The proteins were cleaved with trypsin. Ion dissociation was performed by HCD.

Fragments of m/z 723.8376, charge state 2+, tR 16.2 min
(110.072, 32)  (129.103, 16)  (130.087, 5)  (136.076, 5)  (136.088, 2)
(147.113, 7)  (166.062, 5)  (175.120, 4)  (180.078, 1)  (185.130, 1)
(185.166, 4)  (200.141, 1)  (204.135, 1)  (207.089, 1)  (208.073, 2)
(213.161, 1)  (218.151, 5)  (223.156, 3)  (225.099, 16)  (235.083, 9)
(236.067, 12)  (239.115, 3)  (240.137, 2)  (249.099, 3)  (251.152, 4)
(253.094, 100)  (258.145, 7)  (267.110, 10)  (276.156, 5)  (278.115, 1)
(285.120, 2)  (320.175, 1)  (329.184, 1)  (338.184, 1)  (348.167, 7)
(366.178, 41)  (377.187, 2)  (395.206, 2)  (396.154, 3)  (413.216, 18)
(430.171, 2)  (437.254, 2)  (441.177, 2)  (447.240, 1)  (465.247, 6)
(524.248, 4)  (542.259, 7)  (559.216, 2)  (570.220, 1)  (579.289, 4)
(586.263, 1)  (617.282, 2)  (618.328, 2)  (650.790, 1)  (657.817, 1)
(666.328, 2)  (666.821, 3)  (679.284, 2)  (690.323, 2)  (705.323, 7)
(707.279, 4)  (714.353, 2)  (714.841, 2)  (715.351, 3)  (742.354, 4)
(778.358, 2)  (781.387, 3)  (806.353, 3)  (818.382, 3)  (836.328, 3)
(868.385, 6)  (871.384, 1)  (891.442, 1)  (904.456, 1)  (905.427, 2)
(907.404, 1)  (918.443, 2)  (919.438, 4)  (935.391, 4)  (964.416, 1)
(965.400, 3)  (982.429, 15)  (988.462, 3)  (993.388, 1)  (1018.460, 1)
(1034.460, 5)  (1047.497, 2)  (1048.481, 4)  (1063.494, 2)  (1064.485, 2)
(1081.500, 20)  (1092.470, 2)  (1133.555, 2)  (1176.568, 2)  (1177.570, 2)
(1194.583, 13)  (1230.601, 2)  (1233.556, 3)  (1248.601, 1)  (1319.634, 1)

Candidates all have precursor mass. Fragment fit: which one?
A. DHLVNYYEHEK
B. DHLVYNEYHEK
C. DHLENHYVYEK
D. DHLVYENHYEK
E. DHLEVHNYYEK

A, peptide DHLVNYYEHEK. Matched b and y ions by option: 19 for A, 16 for B, 9 for C, 13 for D and 9 for E.

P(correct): 0.99
Peak annotations:
147.113: y1
276.156: y2
413.216: y3
542.259: y4
705.323: y5
868.385: y6
982.429: y7
1081.500: y8
1194.583: y9
666.328: y10++
253.094: b2
366.178: b3
465.247: b4
579.289: b5
742.354: b6
905.427: b7
1034.460: b8
586.263: b9++
650.790: b10++
129.103: y1-H2O
130.087: y1-NH3
258.145: y2-H2O
395.206: y3-H2O
524.248: y4-H2O
964.416: y7-H2O
965.400: y7-NH3
1063.494: y8-H2O
1176.568: y9-H2O
657.817: y10-NH3++
235.083: b2-H2O
348.167: b3-H2O
447.240: b4-H2O
225.099: a2
338.184: a3
437.254: a4
185.166: internal-LV-CO
213.161: internal-LV
223.156: internal-HL-CO
239.115: internal-EH-CO
249.099: internal-EH-H2O
251.152: internal-HL
267.110: internal-EH
278.115: internal-NY
396.154: internal-EHE
430.171: internal-YEH
441.177: internal-NYY
559.216: internal-YEHE
570.220: internal-NYYE
110.072: H immonium
136.076: Y immonium
1177.570: y9-H2O M+1